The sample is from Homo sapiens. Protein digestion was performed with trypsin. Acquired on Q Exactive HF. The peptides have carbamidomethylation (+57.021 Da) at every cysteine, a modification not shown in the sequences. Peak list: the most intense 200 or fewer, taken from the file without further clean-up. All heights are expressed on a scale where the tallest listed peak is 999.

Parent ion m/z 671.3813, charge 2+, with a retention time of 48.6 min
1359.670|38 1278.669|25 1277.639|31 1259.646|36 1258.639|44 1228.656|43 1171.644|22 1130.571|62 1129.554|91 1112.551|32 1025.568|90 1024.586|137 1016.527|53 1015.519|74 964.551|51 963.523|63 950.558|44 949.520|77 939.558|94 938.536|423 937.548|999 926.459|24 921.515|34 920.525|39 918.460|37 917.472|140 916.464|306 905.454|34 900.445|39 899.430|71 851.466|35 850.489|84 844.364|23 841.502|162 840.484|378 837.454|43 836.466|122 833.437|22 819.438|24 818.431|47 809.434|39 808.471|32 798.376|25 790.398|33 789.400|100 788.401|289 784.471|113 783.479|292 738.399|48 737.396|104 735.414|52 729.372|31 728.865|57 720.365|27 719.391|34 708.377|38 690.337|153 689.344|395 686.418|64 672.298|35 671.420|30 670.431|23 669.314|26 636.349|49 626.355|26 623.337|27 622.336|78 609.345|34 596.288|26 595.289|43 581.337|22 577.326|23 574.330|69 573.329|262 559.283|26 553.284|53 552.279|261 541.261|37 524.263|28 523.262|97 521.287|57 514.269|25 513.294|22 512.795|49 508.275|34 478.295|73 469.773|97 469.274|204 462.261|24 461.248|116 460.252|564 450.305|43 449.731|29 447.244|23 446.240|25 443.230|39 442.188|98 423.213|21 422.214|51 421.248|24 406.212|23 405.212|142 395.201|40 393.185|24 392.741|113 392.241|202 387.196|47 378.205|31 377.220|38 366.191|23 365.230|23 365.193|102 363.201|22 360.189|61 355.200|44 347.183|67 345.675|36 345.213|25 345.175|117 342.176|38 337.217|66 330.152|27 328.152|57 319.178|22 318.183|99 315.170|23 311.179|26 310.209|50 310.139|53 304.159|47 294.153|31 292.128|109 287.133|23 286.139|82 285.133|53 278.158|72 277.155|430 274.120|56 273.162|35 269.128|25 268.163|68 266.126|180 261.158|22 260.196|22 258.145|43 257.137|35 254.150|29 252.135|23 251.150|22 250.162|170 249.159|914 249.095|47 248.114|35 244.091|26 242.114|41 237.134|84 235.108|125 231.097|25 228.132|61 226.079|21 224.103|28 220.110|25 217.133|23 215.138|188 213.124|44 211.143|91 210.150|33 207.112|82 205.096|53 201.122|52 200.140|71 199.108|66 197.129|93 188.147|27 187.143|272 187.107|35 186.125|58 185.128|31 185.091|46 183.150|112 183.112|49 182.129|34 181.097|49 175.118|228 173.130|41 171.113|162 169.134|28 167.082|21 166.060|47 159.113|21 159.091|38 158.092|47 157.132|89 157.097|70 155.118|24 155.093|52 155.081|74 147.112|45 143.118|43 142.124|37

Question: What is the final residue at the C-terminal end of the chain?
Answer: That is arginine (R).

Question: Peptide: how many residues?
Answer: Residues: 13.

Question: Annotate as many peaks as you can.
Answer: 175.118 [y1 +R]; 363.201 [y3 +ST]; 460.252 [y4 +P]; 573.329 [y5 +L]; 686.418 [y6 +I]; 783.479 [y7 +P]; 392.241 [y7(2+)]; 840.484 [y8 +G]; 937.548 [y9 +P]; 469.274 [y9(2+)]; 1024.586 [y10 +S]; 512.795 [y10(2+)]; 1171.644 [y11 +F]; 1228.656 [y12 +G]; 171.113 [b2 +LG]; 318.183 [b3 +F]; 405.212 [b4 +S]; 559.283 [b6 +PG]; 158.092 [y1-NH3]; 443.230 [y4-NH3]; 920.525 [y9-NH3]; 577.326 [y11-H2O(2+)]; 387.196 [b4-H2O]; 143.118 [a2]; 377.220 [a4]; 224.103 [int(SPG-H2O)]; 242.114 [int(SPG)]; 252.135 [int(PGP)]; 268.163 [int(GPI)]; 274.120 [int(GFS-H2O)]; 286.139 [int(PST)]; 292.128 [int(GFS)]; 392.741 [y7(2+) 13C]; 406.212 [b4 13C]; 469.773 [y9(2+) 13C]; 513.294 [y10(2+) 13C]; 574.330 [y5 13C]

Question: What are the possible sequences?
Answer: LGFSPGPILPSTR
Est. probability: 0.99
Other possibilities: none close

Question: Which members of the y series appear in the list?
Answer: y1, y3, y4, y5, y6, y7, y8, y9, y10, y11 and y12.

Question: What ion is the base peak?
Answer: m/z 937.548 is assigned as y9, that is, the last 9 residues (PGPILPSTR), charge 1+.

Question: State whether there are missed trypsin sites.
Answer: It has none.

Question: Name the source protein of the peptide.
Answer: LEM domain-containing protein 1 (LEMD1, Q68G75), residues 19 to 31.